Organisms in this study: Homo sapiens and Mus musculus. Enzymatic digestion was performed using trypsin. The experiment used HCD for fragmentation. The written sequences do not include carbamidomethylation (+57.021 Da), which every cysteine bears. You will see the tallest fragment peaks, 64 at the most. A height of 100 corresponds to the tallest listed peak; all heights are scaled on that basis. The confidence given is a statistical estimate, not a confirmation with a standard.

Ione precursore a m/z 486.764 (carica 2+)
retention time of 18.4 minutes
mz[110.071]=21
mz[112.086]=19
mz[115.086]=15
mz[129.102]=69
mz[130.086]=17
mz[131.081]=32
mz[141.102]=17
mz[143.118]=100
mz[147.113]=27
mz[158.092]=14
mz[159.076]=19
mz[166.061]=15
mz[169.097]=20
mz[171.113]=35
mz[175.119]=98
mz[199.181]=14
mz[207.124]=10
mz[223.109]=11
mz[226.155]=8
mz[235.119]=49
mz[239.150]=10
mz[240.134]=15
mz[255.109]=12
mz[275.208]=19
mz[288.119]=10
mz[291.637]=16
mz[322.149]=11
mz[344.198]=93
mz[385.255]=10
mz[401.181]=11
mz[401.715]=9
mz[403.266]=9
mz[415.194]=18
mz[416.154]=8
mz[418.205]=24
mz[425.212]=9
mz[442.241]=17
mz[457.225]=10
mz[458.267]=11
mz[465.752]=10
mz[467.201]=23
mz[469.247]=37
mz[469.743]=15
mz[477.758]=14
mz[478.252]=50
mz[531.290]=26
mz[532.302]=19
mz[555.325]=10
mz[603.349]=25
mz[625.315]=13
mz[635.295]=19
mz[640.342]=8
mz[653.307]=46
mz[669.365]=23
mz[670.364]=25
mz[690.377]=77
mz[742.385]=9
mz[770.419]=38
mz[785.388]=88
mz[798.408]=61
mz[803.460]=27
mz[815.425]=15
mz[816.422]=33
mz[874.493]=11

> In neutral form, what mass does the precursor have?
971.513 Da, where the mass equals 2 times (m/z − 1.00728).

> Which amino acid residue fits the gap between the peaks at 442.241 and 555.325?
The two peaks differ by 113.084; this matches leucine or isoleucine (L/I), residue mass 113.084.

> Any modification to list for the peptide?
None to report.

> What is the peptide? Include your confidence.
GLDRINER, 0.99

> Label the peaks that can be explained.
175.12 y1; 418.21 y3; 531.29 y4; 344.20 y5 2+; 401.72 y6 2+; 171.11 b2; 442.24 b4; 555.33 b5; 669.37 b6; 798.41 b7; 158.09 y1-NH3; 401.18 y3-NH3; 670.36 y5-NH3; 785.39 y6-NH3; 425.21 b4-NH3; 143.12 a2; 770.42 a7; 477.76 precursor-H2O 2+; 478.25 precursor-NH3 2+; 112.09 R-NH3 immonium
Likely interfering peptide: PHSYPALSAEQKK (3+), giving 147.11 y1; 235.12 b2; 275.21 y2; 322.15 b3; 403.27 y3; 603.35 y5; 653.31 b6; 690.38 y6; 803.46 y7; 874.49 y8